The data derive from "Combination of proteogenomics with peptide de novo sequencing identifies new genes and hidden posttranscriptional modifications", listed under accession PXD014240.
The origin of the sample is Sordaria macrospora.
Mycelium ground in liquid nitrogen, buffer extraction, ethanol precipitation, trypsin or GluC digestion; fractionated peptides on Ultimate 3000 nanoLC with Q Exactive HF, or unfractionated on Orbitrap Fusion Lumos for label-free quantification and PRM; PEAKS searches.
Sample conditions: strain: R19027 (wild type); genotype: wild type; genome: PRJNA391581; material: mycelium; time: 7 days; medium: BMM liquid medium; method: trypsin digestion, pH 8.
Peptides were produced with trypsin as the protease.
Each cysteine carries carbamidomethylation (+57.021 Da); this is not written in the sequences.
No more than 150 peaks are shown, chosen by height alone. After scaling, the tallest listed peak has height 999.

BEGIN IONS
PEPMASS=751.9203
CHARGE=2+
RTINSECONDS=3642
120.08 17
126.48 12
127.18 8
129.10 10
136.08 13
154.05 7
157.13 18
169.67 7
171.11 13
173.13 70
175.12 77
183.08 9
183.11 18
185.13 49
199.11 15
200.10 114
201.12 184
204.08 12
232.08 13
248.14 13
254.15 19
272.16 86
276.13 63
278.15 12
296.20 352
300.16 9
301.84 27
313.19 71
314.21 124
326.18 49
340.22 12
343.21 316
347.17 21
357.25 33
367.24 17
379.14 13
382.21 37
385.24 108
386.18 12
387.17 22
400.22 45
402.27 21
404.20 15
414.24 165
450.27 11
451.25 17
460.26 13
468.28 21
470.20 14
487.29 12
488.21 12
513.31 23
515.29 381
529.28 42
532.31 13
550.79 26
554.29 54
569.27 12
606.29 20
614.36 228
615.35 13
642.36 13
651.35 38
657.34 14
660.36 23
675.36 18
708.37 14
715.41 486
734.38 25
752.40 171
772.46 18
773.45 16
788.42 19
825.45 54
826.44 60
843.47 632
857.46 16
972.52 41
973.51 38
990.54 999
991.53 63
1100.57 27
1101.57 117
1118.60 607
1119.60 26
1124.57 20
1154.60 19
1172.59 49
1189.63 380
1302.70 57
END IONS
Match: LSLAQFQTVTAPAR (99%)
Modified residues: none
Formula: C67H111N19O20
Calculated monoisotopic mass: 1501.8253 Da
Organism: Sordaria macrospora
Measured neutral mass: 1501.826 Da
Order taken from the database: L1-S2, P12-A13
Fragment annotation: 175.12 = y1 | 343.21 = y3 | 414.24 = y4 | 515.29 = y5 | 614.36 = y6 | 715.41 = y7 | 843.47 = y8 | 990.54 = y9 | 1118.60 = y10 | 1189.63 = y11 | 201.12 = b2 | 314.21 = b3 | 385.24 = b4 | 513.31 = b5 | 788.42 = b7 | 326.18 = y3-NH3 | 825.45 = y8-H2O | 826.44 = y8-NH3 | 972.52 = y9-H2O | 973.51 = y9-NH3 | 1100.57 = y10-H2O | 1101.57 = y10-NH3 | 550.79 = y10-H2O++ | 183.11 = b2-H2O | 296.20 = b3-H2O | 367.24 = b4-H2O | 642.36 = b6-H2O | 173.13 = a2 | 357.25 = a4 | 157.13 = LA-CO internal | 185.13 = LA internal | 200.10 = AQ internal | 248.14 = QF-CO internal | 254.15 = SLA-H2O internal | 272.16 = SLA internal | 276.13 = QF internal | 313.19 = LAQ internal | 347.17 = AQF internal | 400.22 = SLAQ internal | 460.26 = LAQF internal | 120.08 = imm. F